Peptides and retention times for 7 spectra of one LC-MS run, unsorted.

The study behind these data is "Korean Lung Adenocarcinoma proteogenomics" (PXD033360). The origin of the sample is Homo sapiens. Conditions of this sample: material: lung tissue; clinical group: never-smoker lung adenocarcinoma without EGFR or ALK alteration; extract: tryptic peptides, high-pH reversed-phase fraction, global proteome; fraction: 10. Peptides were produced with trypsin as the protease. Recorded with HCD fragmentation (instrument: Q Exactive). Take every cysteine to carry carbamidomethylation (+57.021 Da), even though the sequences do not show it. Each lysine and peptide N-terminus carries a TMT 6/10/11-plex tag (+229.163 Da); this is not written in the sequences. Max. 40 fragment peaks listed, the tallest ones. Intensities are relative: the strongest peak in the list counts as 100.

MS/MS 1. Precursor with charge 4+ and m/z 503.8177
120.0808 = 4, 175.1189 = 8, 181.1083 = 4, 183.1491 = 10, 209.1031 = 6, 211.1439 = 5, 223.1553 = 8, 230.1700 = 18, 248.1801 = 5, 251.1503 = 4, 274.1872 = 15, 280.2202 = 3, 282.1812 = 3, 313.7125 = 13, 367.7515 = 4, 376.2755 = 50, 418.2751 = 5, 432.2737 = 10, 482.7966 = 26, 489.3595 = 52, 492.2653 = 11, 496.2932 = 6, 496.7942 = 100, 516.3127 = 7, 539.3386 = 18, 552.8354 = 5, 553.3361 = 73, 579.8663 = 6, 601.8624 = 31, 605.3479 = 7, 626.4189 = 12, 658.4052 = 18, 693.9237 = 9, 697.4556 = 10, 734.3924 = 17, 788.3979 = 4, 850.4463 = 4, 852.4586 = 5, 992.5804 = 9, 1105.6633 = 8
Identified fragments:
ion	m/z
y1	376.2755
y2	489.3595
y3	626.4189
y3^2	313.7125
y4	697.4556
b2^2	367.7515
b3^2	432.2737
b4	992.5804
b4^2	496.7942
b5	1105.6633
b5^2	553.3361
b6^2	601.8624
b7^2	658.4052
b8^2	693.9237
int. AH-CO	181.1083
int. IP-CO	183.1491
int. AH	209.1031
int. IP	211.1439
int. HI-CO	223.1553
int. HI	251.1503
int. PIA	282.1812
F immonium	120.0808
tag ion	230.1700
Match: KFEEIPIAHIK (99%)
RT: 132.4 min

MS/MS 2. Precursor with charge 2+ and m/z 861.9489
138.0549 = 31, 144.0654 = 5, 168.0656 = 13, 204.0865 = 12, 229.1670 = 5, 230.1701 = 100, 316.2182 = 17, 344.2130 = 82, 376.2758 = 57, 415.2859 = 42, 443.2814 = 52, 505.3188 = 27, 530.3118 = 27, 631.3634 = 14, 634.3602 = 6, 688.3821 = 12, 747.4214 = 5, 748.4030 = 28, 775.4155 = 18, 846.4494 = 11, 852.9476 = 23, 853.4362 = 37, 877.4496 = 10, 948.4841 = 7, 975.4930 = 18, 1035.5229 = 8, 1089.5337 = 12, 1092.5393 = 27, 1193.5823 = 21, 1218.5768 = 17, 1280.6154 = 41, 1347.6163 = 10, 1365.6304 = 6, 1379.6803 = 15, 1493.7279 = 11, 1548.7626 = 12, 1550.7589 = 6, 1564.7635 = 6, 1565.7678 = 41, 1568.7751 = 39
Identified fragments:
ion	m/z
y1	376.2758
y2	505.3188
y3	634.3602
y4	748.4030
y5	877.4496
y6	948.4841
y7	1035.5229
y8	1092.5393
y9	1193.5823
y10	1280.6154
y11	1379.6803
b1	344.2130
b2	443.2814
b3	530.3118
b4	631.3634
b5	688.3821
b6	775.4155
b7	846.4494
b8	975.4930
b9	1089.5337
b10	1218.5768
b11	1347.6163
a1	316.2182
a2	415.2859
a6	747.4214
precursor-H2O^2	852.9476
precursor-NH3^2	853.4362
tag ion	230.1701
Match: NVSTGSAENEEK (99%)
RT: 84.0 min

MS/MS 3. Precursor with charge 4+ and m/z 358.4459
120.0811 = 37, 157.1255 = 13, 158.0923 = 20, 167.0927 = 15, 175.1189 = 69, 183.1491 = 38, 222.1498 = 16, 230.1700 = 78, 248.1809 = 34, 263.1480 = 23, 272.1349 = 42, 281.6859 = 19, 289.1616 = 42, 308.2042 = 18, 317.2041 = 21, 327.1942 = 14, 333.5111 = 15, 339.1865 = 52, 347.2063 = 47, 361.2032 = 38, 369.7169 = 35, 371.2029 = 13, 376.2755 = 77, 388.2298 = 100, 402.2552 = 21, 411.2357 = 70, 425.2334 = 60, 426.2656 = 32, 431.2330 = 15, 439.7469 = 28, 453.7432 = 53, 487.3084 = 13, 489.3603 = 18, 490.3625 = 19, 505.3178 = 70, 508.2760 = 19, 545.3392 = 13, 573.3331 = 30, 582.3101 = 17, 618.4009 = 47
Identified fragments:
ion	m/z
y1	175.1189
y2	289.1616
y3	388.2298
y4^2	263.1480
y5	582.3101
b2^2	222.1498
b4^2	361.2032
b5^2	425.2334
b6^2	453.7432
y1-NH3	158.0923
y2-NH3	272.1349
y3-NH3	371.2029
b2-NH3	426.2656
b3-NH3	573.3331
F immonium	120.0811
tag ion	230.1700
Match: RGFMQGHVNR (99%)
RT: 69.1 min

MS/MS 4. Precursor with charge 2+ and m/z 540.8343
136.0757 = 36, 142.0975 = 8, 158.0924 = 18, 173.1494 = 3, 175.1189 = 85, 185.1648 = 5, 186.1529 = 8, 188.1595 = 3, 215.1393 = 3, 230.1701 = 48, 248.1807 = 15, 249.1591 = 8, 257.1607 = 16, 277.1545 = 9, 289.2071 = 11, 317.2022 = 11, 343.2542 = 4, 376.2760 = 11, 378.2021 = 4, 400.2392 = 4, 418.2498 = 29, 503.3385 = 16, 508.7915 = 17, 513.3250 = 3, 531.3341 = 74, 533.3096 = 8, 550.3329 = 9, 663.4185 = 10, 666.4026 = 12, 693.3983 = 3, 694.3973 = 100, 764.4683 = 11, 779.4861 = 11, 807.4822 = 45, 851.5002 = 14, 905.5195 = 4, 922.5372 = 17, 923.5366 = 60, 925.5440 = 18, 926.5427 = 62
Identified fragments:
ion	m/z
y1	175.1189
y4	550.3329
y5	663.4185
y6	764.4683
b1	317.2022
b2	418.2498
b3	531.3341
b4	694.3973
b5	807.4822
y1-NH3	158.0924
y2-NH3	257.1607
y4-NH3	533.3096
b2-H2O	400.2392
b3-H2O	513.3250
a1	289.2071
a3	503.3385
a4	666.4026
a5	779.4861
int. TI	215.1393
int. IY-CO	249.1591
int. IY	277.1545
int. TIY	378.2021
Y immonium	136.0757
tag ion	230.1701
Match: STIYLVR (99%)
RT: 118.3 min

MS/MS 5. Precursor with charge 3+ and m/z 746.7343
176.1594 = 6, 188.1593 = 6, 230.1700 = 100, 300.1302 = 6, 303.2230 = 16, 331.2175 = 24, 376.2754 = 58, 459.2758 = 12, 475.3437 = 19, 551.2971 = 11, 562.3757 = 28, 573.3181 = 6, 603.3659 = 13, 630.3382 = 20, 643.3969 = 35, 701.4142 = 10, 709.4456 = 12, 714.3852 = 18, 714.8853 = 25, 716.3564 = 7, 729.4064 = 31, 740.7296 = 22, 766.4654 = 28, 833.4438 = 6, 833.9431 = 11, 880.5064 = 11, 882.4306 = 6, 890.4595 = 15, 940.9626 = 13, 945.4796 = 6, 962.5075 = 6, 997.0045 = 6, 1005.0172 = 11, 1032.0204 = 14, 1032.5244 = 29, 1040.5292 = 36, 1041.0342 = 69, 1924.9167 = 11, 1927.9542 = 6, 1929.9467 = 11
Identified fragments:
ion	m/z
y1	376.2754
y2	475.3437
y3	562.3757
y4	709.4456
y5	766.4654
y6	880.5064
y13^2	833.4438
y14^2	890.4595
b1	331.2175
b2	459.2758
b3	573.3181
b4	630.3382
b5	729.4064
b7	945.4796
b8^2	551.2971
b14^2	882.4306
a1	303.2230
a5	701.4142
precursor-H2O^3	740.7296
int. QNG	300.1302
tag ion	230.1700
y13^2 M+1	833.9431
Match: TQNGVSEREQNGFSVK (99%)
RT: 97.8 min

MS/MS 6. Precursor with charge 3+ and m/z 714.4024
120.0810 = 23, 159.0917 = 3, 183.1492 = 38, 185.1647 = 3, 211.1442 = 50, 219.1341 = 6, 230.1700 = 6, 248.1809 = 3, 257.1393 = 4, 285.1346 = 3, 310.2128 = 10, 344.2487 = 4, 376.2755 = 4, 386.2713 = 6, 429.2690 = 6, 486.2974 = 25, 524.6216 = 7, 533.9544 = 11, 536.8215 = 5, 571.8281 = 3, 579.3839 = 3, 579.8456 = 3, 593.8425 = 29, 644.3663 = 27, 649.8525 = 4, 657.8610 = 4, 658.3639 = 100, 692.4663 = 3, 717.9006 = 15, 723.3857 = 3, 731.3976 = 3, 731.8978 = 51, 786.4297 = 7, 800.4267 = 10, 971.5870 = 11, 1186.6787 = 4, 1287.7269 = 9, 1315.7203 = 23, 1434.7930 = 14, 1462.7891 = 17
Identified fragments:
ion	m/z
y2	219.1341
y4	429.2690
b1	386.2713
b6	971.5870
b6^2	486.2974
b7^2	536.8215
b8	1186.6787
b8^2	593.8425
b9	1315.7203
b9^2	658.3639
b10	1462.7891
b10^2	731.8978
b11^2	800.4267
b3-NH3	579.3839
b4-NH3	692.4663
b9-NH3^2	649.8525
b10-NH3^2	723.3857
a9	1287.7269
a10	1434.7930
int. PL-CO	183.1492
int. PL	211.1442
int. FH-CO	257.1393
int. FH	285.1346
int. PLV	310.2128
F immonium	120.0810
tag ion	230.1700
Match: RPLIFDTNEFHIPLVT (99%)
RT: 164.9 min

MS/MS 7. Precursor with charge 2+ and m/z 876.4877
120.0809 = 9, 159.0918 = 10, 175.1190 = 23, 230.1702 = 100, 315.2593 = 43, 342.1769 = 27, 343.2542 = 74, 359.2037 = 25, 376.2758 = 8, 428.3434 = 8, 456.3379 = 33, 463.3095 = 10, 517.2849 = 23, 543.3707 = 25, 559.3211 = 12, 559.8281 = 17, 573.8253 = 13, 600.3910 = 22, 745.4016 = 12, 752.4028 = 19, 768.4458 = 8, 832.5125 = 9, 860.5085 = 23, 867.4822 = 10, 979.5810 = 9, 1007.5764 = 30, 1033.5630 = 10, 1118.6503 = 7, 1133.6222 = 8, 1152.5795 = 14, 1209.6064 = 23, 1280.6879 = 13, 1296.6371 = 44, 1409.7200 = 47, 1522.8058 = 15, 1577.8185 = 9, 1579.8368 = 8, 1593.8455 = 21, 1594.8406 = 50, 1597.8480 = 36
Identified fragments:
ion	m/z
y1	175.1190
y3	359.2037
y5	559.3211
y6	745.4016
y9	1152.5795
y10	1209.6064
y11	1296.6371
y12	1409.7200
b1	343.2542
b2	456.3379
b3	543.3707
b4	600.3910
b6	860.5085
b7	1007.5764
b9	1280.6879
y3-NH3	342.1769
a1	315.2593
a2	428.3434
a6	832.5125
a7	979.5810
precursor-H2O^2	867.4822
F immonium	120.0809
W immonium	159.0918
tag ion	230.1702
Match: LLSGPYFWSLPSR (99%)
RT: 169.9 min